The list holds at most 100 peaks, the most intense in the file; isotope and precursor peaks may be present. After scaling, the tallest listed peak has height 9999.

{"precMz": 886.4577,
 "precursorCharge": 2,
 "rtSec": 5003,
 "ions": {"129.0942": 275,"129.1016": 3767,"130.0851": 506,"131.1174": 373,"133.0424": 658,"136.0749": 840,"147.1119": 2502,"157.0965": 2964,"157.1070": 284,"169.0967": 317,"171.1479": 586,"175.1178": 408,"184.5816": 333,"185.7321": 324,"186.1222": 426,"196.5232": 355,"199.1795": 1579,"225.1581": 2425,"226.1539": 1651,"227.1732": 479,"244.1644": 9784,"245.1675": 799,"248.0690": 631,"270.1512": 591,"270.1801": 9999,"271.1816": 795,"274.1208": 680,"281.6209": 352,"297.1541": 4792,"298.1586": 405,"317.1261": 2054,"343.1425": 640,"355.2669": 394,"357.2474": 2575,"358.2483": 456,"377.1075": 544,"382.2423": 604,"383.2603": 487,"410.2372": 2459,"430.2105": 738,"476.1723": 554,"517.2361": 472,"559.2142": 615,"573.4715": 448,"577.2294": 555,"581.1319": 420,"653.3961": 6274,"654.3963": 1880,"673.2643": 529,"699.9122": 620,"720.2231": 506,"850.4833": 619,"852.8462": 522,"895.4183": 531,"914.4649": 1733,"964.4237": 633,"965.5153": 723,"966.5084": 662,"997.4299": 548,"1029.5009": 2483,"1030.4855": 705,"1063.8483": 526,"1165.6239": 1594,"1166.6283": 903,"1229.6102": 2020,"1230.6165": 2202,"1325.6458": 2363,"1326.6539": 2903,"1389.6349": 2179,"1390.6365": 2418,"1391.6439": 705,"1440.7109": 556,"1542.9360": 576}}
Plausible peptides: {"GVLIC(cam)SIDNM(ox)PAQIPK": "very high, 99%"}
Modified residues: carbamidomethylation on C5 and oxidation on M10; Calculated monoisotopic mass: 1770.9008 Da; Mass error: +0.0 ppm; Intensity explained: 75%; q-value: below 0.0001; Source protein: AASS (MEDL_1587, A0A8S3PRE3); Position in protein: 403-418; Organism: Mytilus edulis; Observed mass: 1770.901 Da; Order not fixed by the main ion series: G1-V2, S6-I7, N9-M10, P11-Q13
Fragment ions: a(2)+ 129.1016; y(1)-NH3+ 130.0851; imm(C(cam)) 133.0424; y(1)+ 147.1119; b(2)+ 157.0965; internal PA 169.0967; internal LI-CO 199.1795; y(2)-H2O+ 226.1539; internal LI 227.1732; y(2)+ 244.1644; y(2)+ M+1 245.1675; internal C(cam)S 248.0690; b(3)+ 270.1801; b(3)+ M+1 271.1816; internal IC(cam) 274.1208; internal PAQ 297.1541; internal PAQ M+1 298.1586; a(4)+ 355.2669; y(3)+ 357.2474; y(3)+ M+1 358.2483; internal DNM(ox) 377.1075; b(4)+ 383.2603; internal PAQI 410.2372; y(6)+ 653.3961; y(6)+ M+1 654.3963; y(8)+ 914.4649; y(9)+ 1029.5009; y(11)+ 1229.6102; y(11)+ M+1 1230.6165; y(12)-CH4SO+ 1325.6458; y(12)-CH4SO+ M+1 1326.6539; y(12)+ 1389.6349; y(12)+ M+1 1390.6365; y(12)+ M+2 1391.6439

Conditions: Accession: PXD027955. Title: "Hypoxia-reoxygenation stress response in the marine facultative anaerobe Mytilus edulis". This sample is of Mytilus edulis origin. Digestion: trypsin. MS used: Q Exactive.